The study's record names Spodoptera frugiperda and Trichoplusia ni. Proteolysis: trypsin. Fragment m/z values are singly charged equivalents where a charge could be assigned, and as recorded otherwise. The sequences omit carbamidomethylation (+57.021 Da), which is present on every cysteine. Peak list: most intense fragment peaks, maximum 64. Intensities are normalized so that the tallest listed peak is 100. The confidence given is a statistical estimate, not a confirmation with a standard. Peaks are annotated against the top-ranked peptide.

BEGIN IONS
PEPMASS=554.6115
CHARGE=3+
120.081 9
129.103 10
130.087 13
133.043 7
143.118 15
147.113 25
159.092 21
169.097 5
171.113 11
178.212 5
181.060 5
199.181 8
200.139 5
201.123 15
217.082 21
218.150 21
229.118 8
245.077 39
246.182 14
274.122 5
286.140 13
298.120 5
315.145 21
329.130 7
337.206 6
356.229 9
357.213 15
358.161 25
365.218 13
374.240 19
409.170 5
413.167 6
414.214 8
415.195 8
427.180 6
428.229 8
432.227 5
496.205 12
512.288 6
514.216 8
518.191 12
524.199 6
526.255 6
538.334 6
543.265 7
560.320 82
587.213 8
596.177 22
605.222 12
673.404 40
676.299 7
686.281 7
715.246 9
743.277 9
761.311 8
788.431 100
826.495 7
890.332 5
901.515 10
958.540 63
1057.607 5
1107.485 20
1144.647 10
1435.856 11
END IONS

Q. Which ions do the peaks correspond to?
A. y1 (147.113), y2 (246.182), y3 (374.240), y4 (560.320), y5 (673.404), y5 2+ (337.206), y6 (788.431), y7 (901.515), y8 (958.540), y9 (1057.607), y10 (1144.647), b2 (245.077), b3 (358.161), b4 (518.191), b5 (605.222), b7 (761.311), y1-H2O (129.103), y1-NH3 (130.087), y3-H2O (356.229), y3-NH3 (357.213), b5-H2O (587.213), b6-H2O (686.281), a2 (217.082), internal GL-CO (143.118), internal GL (171.113), internal LD-CO (201.123), internal LD (229.118), internal LC (274.122), internal GLD (286.140), internal WQ (315.145), internal WQV (414.214), internal LWQ (428.229), immonium C(cam) (133.043), immonium W (159.092)

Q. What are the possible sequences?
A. DELCSVGLDLWQVK
How sure: 0.99
Not ruled out: none found

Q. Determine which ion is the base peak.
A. You are looking at y6 at m/z 788.431, which corresponds to the last 6 residues (DLWQVK), charge 1+.